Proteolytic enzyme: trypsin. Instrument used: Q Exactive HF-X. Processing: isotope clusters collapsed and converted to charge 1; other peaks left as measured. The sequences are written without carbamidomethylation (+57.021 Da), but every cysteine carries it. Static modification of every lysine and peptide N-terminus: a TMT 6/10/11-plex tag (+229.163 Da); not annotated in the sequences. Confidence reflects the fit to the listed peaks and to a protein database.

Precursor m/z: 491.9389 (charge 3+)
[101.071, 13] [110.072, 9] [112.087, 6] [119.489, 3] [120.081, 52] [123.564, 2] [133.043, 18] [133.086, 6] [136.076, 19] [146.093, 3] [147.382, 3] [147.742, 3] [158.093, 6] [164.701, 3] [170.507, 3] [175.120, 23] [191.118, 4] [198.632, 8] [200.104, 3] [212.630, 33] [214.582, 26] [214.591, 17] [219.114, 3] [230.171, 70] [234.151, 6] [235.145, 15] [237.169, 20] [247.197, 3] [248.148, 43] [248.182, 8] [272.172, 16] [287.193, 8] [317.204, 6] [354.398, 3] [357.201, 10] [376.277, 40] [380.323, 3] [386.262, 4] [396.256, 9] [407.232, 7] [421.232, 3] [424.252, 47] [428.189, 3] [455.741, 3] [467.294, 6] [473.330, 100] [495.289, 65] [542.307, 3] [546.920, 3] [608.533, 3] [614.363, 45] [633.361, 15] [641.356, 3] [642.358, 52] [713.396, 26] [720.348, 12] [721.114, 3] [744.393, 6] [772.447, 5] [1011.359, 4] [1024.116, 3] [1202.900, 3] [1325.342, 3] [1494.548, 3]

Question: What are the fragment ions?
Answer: 101.071 immonium Q, 110.072 immonium H, 120.081 immonium F, 133.043 immonium C(cam), 191.118 AF-CO internal, 200.104 AQ internal, 212.630 b2^2, 219.114 AF internal, 230.171 tag ion, 237.169 y2^2, 248.148 b3^2, 287.193 b1, 357.201 b5^2, 376.277 y1, 396.256 a2, 421.232 b6^2, 424.252 b2, 467.294 a3, 473.330 y2, 495.289 b3, 614.363 a4, 633.361 y3, 642.358 b4, 713.396 b5, 744.393 y4-NH3

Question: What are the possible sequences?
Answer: GHAFAQCPK
Estimated confidence: 99%

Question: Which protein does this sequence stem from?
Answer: Zinc finger CCHC domain-containing protein 3 (ZCCHC3, Q9NUD5), residues 379 to 387.

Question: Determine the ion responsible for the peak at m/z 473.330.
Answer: Assignment for m/z 473.330: y2, i.e. the last 2 residues (PK), charge 1+.

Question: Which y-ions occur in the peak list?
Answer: y1, y2 and y3.

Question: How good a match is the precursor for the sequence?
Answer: The m/z should be 491.9394 in theory, so the error is -1.0 ppm.